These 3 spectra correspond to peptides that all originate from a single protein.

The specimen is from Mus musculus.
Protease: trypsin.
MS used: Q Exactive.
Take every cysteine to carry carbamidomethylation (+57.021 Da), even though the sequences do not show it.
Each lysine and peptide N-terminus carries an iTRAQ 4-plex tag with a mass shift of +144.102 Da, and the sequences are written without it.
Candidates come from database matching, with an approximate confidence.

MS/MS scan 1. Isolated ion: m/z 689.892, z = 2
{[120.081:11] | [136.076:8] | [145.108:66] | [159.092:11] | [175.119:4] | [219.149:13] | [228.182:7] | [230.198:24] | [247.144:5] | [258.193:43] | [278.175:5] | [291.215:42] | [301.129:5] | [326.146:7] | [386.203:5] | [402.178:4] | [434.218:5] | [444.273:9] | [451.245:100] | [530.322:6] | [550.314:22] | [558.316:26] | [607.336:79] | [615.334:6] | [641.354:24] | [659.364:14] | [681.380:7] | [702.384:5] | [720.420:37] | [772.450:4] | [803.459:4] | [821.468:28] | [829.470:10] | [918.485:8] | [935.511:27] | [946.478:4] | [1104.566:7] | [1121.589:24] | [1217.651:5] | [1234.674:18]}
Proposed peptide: LWNTLGVCK
Confidence: 99%
Assigned peaks: 145.108 = intact tag | 159.092 = imm W | 230.198 = a1+ | 258.193 = b1+ | 291.215 = y1+ | 301.129 = internal-WN | 386.203 = internal-NTLG | 402.178 = internal-WNT | 434.218 = y2-NH3+ | 444.273 = b2+ | 451.245 = y2+ | 530.322 = a3+ | 550.314 = y3+ | 558.316 = b3+ | 607.336 = y4+ | 641.354 = b4-H2O+ | 659.364 = b4+ | 681.380 = precursor-NH3++ | 720.420 = y5+ | 772.450 = b5+ | 803.459 = y6-H2O+ | 821.468 = y6+ | 829.470 = b6+ | 918.485 = y7-NH3+ | 935.511 = y7+ | 1104.566 = y8-NH3+ | 1121.589 = y8+

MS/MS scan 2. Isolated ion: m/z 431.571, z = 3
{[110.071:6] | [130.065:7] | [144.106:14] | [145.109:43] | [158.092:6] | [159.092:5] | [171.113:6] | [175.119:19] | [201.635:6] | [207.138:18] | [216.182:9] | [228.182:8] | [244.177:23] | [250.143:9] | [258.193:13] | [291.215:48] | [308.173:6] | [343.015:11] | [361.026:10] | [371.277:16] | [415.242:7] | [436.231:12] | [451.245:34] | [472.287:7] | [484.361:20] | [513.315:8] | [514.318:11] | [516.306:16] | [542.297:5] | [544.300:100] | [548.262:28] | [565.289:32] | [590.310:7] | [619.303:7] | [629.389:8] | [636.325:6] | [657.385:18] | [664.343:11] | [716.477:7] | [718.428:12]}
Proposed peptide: VWNLANCK
Confidence: 99%
Assigned peaks: 145.109 = intact tag | 159.092 = imm W | 216.182 = a1+ | 244.177 = b1+ | 291.215 = y1+ | 451.245 = y2+ | 516.306 = a3+ | 544.300 = b3+ | 548.262 = y3-NH3+ | 565.289 = y3+ | 619.303 = y4-NH3+ | 629.389 = a4+ | 636.325 = y4+ | 657.385 = b4+

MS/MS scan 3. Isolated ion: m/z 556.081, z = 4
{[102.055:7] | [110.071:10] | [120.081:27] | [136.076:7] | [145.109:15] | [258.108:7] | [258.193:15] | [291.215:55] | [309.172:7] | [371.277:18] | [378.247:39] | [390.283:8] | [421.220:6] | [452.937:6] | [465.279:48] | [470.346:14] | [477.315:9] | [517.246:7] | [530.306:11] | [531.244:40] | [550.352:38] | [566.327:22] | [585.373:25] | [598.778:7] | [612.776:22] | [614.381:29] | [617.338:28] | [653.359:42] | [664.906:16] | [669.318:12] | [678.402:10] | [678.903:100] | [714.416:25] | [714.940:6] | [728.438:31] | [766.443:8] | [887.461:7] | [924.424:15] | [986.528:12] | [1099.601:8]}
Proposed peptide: IIVDELKQEVISTSSK
Confidence: 99%
Assigned peaks: 102.055 = imm E | 145.109 = intact tag | 258.108 = internal-QE | 258.193 = b1+ | 291.215 = y1+ | 371.277 = b2+ | 378.247 = y2+ | 465.279 = y3+ | 470.346 = b3+ | 530.306 = internal-KQE | 550.352 = b7++ | 566.327 = y4+ | 585.373 = b4+ | 614.381 = b8++ | 653.359 = y5+ | 678.903 = b9++ | 714.416 = b5+ | 728.438 = b10++ | 766.443 = y6+

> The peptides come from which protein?
Small ribosomal subunit protein RACK1 (Rack1, P68040).

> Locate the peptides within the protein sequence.
LWNTLGVCK (131-139), VWNLANCK (176-183), IIVDELKQEVISTSSK (265-280).

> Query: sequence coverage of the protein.
10% of the sequence (33 out of 317 residues).